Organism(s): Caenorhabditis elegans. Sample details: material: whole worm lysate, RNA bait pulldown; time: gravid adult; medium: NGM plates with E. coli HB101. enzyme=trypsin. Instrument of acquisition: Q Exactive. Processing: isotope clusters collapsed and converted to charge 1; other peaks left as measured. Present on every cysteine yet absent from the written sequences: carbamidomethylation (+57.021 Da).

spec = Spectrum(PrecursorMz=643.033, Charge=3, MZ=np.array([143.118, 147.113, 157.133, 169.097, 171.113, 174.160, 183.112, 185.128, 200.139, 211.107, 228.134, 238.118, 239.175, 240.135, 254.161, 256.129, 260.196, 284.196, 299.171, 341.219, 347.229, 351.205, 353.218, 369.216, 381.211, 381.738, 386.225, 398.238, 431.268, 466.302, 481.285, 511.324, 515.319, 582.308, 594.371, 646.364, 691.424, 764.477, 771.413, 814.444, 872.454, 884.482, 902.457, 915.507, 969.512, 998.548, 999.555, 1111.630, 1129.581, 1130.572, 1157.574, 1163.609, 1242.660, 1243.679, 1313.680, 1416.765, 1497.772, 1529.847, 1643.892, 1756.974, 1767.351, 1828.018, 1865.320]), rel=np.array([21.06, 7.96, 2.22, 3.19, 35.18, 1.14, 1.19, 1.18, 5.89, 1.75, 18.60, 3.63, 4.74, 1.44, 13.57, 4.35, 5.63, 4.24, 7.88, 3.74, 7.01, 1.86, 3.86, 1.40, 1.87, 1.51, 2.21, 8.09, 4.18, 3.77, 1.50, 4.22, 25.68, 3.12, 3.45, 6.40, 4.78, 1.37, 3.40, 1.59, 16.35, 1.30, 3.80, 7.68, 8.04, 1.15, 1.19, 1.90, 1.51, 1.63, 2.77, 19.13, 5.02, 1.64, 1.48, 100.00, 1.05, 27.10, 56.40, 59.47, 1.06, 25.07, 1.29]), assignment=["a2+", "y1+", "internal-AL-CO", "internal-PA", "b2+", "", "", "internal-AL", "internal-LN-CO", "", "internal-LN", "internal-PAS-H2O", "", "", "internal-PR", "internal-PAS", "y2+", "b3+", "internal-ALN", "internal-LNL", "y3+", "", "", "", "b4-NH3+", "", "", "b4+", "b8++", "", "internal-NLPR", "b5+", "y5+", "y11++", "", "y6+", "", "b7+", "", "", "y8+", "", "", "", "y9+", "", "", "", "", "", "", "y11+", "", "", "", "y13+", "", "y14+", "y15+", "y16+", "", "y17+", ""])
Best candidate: VALNLPRPPPPEMPASLK - 99%
Modifications: none
Calculated monoisotopic mass: 1926.0761 Da
Bonds covered: 14 of 17
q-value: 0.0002
Residues the ladder does not order: P6-R7, P11-E12, P14-A15